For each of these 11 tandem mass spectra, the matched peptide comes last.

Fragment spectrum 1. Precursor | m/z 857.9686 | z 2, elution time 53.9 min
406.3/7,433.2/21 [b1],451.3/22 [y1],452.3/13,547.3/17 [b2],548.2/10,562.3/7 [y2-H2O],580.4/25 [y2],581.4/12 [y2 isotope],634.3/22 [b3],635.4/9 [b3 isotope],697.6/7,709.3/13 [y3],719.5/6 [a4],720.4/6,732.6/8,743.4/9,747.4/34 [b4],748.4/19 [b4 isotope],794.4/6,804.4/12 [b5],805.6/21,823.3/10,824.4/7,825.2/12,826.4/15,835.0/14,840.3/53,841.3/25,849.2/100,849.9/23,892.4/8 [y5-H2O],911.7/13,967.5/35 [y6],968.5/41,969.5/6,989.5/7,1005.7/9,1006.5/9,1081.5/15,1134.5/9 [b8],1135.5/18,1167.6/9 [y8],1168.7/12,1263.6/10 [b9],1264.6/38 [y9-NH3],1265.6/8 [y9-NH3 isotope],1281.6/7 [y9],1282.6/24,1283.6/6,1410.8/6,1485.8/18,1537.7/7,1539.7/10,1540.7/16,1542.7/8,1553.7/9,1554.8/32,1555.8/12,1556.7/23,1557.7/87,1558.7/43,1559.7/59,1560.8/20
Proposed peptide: (tmtpro)-QNSLGSNEEK(tmtpro) isolated at M+1 (0.85); or (tmtpro)-QNSLGSN(deam)EEK(tmtpro) (0.15)
Deamidation and a 13C precursor both add about 1 Da.

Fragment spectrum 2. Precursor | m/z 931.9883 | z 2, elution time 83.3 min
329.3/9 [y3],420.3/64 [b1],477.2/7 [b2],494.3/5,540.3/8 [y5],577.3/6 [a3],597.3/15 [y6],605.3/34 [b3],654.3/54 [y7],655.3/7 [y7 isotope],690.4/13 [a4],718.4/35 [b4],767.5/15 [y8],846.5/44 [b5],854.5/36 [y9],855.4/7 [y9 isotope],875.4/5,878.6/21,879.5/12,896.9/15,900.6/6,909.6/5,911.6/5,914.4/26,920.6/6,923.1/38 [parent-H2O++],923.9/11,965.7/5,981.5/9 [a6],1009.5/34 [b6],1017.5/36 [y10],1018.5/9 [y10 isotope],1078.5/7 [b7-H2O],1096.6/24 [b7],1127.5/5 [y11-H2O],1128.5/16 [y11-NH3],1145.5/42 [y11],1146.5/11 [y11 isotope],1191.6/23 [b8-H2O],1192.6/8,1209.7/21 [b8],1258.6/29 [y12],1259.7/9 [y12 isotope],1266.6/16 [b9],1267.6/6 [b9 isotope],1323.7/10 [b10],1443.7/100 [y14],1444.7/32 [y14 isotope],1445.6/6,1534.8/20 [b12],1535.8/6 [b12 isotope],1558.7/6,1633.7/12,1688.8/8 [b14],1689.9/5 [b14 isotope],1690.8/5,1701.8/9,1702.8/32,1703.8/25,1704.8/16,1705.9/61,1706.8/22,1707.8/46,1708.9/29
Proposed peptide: (tmtpro)-N(deam)GQIQYSIGGPNPGR (0.99)

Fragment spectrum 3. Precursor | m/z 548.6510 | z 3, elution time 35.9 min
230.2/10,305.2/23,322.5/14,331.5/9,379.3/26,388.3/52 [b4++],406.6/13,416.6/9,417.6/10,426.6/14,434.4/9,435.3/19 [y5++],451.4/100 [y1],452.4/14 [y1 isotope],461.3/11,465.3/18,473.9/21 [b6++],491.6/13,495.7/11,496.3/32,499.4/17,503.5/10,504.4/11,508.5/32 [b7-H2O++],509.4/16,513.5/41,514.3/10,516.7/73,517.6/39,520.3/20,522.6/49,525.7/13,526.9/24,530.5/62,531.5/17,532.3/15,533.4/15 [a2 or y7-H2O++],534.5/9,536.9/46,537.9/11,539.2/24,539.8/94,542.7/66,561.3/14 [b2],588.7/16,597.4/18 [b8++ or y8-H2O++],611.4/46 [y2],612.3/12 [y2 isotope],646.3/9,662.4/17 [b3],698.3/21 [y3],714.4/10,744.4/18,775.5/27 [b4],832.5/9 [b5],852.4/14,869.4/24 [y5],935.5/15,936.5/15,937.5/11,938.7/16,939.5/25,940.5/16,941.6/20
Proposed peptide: K(tmtpro)QTIGNSC(cam)K(tmtpro) (0.90)

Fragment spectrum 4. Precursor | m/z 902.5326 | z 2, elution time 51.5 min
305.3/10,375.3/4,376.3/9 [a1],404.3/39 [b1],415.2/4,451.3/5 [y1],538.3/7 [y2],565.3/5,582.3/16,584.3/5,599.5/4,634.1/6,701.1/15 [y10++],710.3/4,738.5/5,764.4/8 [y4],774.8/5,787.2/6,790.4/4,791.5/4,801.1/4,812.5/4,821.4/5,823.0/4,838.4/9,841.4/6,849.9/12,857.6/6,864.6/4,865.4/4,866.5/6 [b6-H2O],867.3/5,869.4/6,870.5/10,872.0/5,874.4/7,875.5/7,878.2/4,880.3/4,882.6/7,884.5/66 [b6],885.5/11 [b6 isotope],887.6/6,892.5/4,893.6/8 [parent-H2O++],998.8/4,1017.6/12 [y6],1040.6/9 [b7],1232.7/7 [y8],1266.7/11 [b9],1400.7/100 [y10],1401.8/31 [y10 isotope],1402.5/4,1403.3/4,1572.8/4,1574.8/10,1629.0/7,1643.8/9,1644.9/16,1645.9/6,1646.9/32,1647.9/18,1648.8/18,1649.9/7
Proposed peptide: (tmtpro)-VPASQPRPESK(tmtpro) (0.99)

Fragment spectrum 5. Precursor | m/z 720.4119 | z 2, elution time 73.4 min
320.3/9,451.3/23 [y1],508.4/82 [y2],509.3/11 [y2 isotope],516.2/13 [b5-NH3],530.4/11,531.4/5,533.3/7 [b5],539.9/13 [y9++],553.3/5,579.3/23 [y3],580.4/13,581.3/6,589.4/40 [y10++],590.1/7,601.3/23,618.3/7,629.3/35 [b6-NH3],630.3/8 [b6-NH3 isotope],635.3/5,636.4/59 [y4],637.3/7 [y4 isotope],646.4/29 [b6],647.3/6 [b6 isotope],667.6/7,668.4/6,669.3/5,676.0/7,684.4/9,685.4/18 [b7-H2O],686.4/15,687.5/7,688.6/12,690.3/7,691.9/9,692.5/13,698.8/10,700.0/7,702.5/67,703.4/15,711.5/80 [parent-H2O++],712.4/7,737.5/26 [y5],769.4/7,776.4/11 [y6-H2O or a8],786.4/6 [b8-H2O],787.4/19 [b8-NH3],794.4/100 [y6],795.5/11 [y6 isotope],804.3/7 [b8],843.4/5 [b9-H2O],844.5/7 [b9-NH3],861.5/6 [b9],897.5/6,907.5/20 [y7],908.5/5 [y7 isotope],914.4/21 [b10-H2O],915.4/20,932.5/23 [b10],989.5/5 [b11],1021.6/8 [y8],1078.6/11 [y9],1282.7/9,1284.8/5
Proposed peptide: VYVGNLGTGAGK(tmtpro) (0.99)

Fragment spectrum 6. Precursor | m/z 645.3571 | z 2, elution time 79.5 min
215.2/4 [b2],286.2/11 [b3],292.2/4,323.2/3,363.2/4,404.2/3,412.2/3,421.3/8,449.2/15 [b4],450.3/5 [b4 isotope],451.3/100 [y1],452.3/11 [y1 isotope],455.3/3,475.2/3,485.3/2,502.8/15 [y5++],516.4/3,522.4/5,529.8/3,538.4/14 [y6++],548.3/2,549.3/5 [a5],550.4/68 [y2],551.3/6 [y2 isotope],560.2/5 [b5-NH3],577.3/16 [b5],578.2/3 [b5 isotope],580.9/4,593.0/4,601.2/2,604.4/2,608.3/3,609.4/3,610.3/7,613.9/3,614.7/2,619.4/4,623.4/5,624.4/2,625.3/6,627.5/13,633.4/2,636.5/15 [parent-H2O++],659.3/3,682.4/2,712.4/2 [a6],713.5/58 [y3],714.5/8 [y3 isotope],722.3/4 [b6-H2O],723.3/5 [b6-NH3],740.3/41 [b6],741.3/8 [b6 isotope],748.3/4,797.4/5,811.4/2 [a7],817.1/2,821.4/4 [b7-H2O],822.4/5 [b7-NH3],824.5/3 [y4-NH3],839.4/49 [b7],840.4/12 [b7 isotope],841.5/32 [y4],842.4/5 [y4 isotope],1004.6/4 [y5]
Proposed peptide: DVAYQYVK(tmtpro) (0.99)

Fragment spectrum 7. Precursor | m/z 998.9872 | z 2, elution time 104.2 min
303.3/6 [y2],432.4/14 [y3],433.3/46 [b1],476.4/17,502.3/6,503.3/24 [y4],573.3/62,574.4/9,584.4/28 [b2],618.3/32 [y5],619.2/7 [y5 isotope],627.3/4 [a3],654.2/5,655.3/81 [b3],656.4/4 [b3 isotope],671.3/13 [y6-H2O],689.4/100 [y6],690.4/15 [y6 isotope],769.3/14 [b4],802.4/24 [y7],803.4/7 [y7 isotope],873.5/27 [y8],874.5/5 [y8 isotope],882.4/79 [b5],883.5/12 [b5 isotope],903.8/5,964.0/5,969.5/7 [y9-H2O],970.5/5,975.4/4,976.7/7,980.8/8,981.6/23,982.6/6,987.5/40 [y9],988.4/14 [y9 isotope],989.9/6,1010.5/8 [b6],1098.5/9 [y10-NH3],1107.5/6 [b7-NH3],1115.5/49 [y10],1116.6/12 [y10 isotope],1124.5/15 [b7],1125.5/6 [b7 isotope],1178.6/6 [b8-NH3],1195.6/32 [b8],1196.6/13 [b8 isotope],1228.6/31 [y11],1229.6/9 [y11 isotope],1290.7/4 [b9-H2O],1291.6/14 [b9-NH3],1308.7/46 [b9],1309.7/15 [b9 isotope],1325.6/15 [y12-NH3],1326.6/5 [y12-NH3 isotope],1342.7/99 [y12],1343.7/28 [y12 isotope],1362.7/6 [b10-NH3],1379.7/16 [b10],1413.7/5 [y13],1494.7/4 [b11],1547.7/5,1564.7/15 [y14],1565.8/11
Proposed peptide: (tmtpro)-QC(triox)ANLQNAIADAEQR (0.90)

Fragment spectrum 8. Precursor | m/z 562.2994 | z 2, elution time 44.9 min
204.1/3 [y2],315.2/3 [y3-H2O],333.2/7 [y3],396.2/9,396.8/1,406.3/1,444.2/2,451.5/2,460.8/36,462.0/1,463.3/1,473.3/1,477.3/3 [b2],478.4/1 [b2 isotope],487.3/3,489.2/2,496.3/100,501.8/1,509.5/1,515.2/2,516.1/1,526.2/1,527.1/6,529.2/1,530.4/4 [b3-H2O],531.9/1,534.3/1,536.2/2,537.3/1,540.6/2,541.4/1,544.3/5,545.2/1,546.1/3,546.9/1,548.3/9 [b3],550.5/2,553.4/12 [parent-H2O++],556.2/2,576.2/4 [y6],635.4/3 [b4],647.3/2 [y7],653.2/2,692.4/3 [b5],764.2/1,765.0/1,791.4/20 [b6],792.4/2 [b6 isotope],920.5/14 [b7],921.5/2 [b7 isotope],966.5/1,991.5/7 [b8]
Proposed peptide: (tmtpro)-TAASGVEAN (0.99)

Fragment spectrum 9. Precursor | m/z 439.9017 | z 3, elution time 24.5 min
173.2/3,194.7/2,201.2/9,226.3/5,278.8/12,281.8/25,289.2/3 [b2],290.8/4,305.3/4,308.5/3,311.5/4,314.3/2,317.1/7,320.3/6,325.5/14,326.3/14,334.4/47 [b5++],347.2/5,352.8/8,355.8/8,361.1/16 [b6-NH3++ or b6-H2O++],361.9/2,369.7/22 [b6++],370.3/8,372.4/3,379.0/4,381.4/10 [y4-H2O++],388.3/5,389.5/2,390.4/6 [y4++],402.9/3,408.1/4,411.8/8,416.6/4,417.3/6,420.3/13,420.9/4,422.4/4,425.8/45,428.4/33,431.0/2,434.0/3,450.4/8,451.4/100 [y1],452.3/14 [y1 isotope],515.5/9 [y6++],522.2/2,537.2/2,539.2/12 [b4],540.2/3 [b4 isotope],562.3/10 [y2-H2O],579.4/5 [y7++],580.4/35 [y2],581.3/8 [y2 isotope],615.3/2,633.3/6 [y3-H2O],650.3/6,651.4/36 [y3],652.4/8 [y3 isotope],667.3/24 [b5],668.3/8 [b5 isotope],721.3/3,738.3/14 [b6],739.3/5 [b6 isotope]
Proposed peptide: C(cam)QHLQAEK(tmtpro) (0.99)

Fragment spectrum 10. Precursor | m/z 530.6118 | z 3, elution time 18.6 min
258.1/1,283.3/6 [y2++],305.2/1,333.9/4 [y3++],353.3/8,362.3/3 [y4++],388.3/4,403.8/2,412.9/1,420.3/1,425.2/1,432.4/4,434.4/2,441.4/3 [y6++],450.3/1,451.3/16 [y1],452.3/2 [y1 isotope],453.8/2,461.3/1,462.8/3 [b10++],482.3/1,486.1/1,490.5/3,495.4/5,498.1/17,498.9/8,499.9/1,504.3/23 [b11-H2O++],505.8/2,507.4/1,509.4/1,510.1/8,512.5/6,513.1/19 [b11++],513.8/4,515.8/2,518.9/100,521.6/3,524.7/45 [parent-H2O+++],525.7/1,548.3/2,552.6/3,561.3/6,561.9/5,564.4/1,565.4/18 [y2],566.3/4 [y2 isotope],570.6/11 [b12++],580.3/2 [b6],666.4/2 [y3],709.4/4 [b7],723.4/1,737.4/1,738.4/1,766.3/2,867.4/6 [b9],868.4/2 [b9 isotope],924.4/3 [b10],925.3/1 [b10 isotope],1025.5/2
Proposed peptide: VGNHTAEGTGTNK(tmtpro) (0.99)

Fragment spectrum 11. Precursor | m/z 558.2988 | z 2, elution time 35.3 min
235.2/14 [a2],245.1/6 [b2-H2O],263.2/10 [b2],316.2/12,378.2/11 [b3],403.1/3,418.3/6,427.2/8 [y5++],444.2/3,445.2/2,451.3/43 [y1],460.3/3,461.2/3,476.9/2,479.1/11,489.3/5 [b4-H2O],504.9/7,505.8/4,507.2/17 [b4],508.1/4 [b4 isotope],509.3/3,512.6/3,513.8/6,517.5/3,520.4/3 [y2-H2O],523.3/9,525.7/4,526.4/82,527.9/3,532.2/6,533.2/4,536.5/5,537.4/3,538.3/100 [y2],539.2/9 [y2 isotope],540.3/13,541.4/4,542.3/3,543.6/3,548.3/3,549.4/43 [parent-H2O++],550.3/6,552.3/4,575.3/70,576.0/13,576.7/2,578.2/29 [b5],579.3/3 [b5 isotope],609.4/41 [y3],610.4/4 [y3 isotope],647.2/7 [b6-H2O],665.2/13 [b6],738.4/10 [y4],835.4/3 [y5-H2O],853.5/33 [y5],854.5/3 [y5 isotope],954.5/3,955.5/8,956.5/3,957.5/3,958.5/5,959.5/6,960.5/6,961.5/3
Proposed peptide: YVDEASK(tmtpro) (0.99)

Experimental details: organism=Homo sapiens. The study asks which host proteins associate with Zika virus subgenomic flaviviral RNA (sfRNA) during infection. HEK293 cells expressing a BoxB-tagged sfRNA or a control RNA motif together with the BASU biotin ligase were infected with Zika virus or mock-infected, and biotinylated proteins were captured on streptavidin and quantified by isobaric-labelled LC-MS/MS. Sample details: strain: HEK293; material: streptavidin pulldown of cell lysate; extract: biotinylated proteins (BASU proximity labelling, streptavidin enrichment); mixed conditions: ZIKV sfRNA-BoxB or control RNA motif, Zika virus or mock infection. Digestion was done with trypsin. Instrument and fragmentation method: Q Exactive HF, CID. Fragment masses are of low resolution, good to about 0.5 m/z.